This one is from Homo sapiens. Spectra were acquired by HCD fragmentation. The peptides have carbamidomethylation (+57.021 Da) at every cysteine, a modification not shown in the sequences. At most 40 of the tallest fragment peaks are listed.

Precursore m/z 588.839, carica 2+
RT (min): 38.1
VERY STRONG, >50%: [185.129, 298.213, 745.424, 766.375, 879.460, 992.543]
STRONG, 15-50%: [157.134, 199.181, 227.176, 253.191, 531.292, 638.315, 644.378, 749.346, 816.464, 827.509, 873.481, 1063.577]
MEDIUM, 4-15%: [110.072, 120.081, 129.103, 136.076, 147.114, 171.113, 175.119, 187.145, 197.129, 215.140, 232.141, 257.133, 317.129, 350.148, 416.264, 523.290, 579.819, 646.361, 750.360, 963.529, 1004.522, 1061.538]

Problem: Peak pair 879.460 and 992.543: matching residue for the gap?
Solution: Gap of 113.083 observed, consistent with residue mass 113.084 for leucine or isoleucine (L/I).

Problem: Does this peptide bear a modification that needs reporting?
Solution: No, none.

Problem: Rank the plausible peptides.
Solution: IAIIQDQTFK (confidence 99%)

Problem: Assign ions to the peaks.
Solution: y1+ (147.11), y4+ (523.29), y5+ (638.32), y6+ (766.38), y7+ (879.46), y8+ (992.54), y9+ (1063.58), b2+ (185.13), b3+ (298.21), y1-H2O+ (129.10), y6-NH3+ (749.35), a2+ (157.13), II-CO internal (199.18), II internal (227.18), F immonium (120.08)